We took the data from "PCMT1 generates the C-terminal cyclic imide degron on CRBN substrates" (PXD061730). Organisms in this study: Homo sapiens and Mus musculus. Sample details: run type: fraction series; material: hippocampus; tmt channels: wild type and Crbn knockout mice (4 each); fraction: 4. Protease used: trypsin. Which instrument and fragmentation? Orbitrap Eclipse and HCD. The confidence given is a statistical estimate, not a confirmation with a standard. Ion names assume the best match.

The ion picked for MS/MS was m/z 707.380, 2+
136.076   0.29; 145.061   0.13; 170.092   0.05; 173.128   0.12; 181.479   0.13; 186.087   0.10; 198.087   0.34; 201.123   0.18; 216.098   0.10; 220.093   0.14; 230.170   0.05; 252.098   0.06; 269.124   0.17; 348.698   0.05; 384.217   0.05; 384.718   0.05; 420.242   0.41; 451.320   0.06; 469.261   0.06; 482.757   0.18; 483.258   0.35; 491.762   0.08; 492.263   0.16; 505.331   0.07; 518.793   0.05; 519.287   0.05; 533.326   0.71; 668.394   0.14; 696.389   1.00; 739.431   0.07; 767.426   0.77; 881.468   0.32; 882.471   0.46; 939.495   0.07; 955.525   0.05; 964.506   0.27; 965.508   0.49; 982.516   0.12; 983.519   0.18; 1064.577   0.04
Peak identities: 136.076 imm. Y, 145.061 internal-SG, 173.128 internal-TV-CO, 186.087 internal-AN, 198.087 internal-NT-H2O, 201.123 internal-TV, 216.098 internal-NT, 220.093 y3, 420.242 b1, 505.331 a2, 533.326 b2, 668.394 a3, 696.389 b3, 739.431 a4, 767.426 b4, 881.468 b5, 964.506 b6-H2O, 982.516 b6
ID: (+304.21)-DLYANTVLSGG [0.99]
Modifications: a TMTpro tag on the N-terminus; Elemental formula: C56[13C]7H101N13[15N]2O21; Backbone bonds with an ion: 7 of 10; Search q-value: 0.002